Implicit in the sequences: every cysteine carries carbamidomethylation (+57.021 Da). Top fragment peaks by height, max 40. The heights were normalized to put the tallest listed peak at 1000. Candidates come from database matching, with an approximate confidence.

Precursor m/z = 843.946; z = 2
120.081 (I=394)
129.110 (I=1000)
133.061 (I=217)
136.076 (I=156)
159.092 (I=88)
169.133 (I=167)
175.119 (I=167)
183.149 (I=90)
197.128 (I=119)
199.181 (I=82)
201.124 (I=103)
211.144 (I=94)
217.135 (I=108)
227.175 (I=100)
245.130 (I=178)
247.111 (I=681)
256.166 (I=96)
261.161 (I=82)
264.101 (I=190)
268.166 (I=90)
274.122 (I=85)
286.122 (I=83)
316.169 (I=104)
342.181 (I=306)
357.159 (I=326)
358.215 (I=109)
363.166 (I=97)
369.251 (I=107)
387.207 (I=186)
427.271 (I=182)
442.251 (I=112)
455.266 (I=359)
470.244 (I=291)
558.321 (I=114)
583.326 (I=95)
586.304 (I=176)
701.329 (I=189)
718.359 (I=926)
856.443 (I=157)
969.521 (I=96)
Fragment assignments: 120.081: F immonium | 133.061: y1 | 199.181: a2 | 227.175: b2 | 264.101: y2 | 274.122: internal MAA | 286.122: internal PGM | 316.169: internal LMA | 342.181: internal PPF | 357.159: internal APGM | 358.215: b3 | 387.207: internal LMAA | 455.266: internal IPPF | 470.244: internal PGMAI | 586.304: internal PPFIM | 701.329: y6-NH3 | 718.359: y6 | 856.443: b9 | 969.521: b10
Matches:
#1 ILMAAPGMAIPPFIMN (85%)
Molecular formula: C78H127N17O18S3
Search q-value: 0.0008
Protein's organism: Homo sapiens
Termini: one end was not made by the enzyme

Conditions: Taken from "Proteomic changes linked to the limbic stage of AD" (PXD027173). Sample organism: Homo sapiens. Experimental condition: material: brain tissue, entorhinal cortex; clinical group: Alzheimer's disease (Braak stage III-IV); extract: NAS-d3 chemical acetylation, unenriched peptides (global proteome and acetylome). Proteins were subjected to digestion with trypsin. Data were collected with HCD fragmentation on Q Exactive HF.